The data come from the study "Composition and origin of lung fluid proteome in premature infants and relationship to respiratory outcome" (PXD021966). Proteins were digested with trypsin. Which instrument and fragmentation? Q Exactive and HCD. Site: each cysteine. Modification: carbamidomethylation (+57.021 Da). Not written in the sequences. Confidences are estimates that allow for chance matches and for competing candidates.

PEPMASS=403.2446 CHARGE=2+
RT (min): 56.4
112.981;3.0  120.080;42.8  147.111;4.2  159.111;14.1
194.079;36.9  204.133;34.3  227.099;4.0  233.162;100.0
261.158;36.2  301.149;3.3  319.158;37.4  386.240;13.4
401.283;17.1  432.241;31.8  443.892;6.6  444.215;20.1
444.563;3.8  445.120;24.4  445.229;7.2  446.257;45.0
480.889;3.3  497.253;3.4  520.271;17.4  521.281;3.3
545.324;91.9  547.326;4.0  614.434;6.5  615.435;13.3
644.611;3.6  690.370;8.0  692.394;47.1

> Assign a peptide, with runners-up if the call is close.
1. LFIIDGK 0.99

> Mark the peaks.
  147.111 y1
  204.133 y2
  319.158 y3
  432.241 y4
  545.324 y5
  692.394 y6
  261.158 b2
  301.149 y3-H2O
  233.162 a2
  120.080 imm F

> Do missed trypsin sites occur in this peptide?
Zero.

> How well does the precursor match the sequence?
Using the theoretical m/z of 403.2445, one obtains an error of +0.1 ppm.

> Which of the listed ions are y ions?
y1, y2, y3, y4, y5 and y6.